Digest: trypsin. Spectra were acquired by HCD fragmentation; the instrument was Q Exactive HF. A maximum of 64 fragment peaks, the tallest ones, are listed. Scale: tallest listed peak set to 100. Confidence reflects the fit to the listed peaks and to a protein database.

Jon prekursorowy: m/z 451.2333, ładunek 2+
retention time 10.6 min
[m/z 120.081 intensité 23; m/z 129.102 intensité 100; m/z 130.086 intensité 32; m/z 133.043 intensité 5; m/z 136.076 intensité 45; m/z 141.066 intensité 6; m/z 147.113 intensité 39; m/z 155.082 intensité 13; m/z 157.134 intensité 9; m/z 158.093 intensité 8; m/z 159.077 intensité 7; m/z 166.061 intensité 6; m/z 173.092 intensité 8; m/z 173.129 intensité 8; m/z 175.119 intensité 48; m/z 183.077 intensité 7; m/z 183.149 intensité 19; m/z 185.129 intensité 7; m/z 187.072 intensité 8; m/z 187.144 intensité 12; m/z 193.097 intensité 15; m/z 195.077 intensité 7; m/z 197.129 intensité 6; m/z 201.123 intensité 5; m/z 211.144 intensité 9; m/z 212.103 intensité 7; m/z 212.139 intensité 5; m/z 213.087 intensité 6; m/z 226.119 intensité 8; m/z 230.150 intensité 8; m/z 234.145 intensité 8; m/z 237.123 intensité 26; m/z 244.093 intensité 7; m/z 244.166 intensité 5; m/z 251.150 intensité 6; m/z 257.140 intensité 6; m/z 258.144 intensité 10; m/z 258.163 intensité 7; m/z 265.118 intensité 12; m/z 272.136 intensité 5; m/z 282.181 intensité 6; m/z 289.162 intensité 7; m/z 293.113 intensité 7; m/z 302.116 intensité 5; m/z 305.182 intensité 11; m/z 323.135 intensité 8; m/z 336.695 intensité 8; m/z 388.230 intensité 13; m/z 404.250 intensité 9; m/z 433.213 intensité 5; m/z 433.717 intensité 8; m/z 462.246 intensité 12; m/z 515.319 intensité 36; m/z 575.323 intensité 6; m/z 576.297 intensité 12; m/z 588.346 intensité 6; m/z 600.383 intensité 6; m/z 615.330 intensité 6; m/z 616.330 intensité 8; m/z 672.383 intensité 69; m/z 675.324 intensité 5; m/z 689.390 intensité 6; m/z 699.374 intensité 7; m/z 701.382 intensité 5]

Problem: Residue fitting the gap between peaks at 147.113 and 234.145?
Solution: With a residue mass of 87.032, serine (S) matches the gap of 87.032.

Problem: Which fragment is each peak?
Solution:
  147.11 y(1)
  234.15 y(2)
  305.18 y(3)
  515.32 y(5)
  258.16 y(5)^2
  701.38 y(7)
  129.10 y(1)-H2O
  130.09 y(1)-NH3
  201.12 y(4)-NH3^2
  183.08 b(2)-H2O
  173.09 a(2)

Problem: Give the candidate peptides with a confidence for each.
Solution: EAADPLASK (prob. 90%)